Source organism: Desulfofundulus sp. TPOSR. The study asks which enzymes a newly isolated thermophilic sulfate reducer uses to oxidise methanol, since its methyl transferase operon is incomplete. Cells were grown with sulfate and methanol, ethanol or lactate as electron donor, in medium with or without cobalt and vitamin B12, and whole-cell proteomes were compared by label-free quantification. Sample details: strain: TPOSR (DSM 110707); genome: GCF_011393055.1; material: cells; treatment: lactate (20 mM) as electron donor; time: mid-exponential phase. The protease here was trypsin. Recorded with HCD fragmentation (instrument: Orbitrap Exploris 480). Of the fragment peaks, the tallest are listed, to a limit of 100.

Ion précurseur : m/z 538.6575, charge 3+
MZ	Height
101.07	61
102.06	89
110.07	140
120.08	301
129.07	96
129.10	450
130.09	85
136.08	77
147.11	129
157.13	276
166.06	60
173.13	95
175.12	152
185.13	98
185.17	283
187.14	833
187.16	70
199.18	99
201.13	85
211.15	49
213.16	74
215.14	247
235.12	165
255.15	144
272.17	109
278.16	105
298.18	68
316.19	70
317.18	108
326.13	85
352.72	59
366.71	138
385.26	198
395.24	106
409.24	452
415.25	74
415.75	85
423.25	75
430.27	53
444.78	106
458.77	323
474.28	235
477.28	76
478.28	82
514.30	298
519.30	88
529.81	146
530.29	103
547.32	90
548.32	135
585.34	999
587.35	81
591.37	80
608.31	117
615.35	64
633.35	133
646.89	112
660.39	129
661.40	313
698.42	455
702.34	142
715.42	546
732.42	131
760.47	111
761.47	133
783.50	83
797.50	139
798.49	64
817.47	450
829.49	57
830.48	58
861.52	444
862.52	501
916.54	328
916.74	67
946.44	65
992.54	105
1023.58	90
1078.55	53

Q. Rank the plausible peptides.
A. ALHRLPEVLAEIPR
How sure: high, 99%

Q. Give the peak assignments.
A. {"175.12": "y1", "272.17": "y2", "385.26": "y3", "514.30": "y4", "585.34": "y5", "698.42": "y6", "797.50": "y7", "1023.58": "y9", "646.89": "y11 2+", "715.42": "y12 2+", "477.28": "y12 3+", "185.13": "b2", "478.28": "b4", "591.37": "b5", "817.47": "b7", "409.24": "b7 2+", "916.54": "b8", "458.77": "b8 2+", "615.35": "b11 2+", "255.15": "y2-NH3", "157.13": "a2", "185.17": "int VL-CO", "211.15": "int LP", "213.16": "int VL", "102.06": "immonium E", "110.07": "immonium H"}